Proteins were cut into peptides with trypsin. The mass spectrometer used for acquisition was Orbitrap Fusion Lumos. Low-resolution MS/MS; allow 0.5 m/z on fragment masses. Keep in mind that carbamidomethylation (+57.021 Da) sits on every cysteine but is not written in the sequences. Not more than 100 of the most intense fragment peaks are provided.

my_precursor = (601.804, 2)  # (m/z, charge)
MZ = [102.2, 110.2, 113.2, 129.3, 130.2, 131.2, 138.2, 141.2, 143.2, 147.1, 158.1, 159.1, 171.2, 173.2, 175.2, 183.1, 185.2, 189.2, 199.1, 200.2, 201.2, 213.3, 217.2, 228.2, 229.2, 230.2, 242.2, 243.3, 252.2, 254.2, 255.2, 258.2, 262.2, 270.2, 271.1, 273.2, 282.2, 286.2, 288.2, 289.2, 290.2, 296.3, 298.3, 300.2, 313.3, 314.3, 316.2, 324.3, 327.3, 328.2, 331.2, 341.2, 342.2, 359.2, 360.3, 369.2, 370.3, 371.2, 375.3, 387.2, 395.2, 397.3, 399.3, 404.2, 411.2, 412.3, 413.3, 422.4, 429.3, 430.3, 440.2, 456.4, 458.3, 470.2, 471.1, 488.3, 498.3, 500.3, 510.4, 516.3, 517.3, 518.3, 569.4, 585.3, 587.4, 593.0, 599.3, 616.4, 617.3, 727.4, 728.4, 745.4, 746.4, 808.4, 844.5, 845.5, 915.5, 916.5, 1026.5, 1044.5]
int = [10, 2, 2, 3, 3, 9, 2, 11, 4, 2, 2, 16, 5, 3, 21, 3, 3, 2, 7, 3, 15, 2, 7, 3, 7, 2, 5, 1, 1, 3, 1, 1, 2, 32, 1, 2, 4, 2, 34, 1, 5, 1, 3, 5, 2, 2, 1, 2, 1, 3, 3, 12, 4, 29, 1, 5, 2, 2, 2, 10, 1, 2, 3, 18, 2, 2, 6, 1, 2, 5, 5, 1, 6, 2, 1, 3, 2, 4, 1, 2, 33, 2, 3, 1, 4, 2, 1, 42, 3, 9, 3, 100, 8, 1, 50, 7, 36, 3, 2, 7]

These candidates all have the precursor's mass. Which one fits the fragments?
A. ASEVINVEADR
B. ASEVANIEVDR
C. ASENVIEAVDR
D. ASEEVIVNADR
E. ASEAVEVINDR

Choice E, ASEAVEVINDR. Matched b and y ion counts: 9 for A, 11 for B, 7 for C, 9 for D and 15 for E.

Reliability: 99%
Peak annotations: a2 at 131.2, b2-H2O at 141.2, b2 at 159.1, y1 at 175.2, b3-H2O at 270.2, b3 at 288.2, y2 at 290.2, a4 at 331.2, b4-H2O at 341.2, b4 at 359.2, b4+i at 360.3, y3-NH3 at 387.2, y3 at 404.2, a5 at 430.3, b5-H2O at 440.2, b5 at 458.3, y4-NH3 at 500.3, y4 at 517.3, y4+i at 518.3, b6-H2O at 569.4, b6 at 587.4, y5 at 616.4, y5+i at 617.3, y6-H2O at 727.4, y6 at 745.4, y6+i at 746.4, y7 at 844.5, y7+i at 845.5, y8 at 915.5, y8+i at 916.5, y9 at 1044.5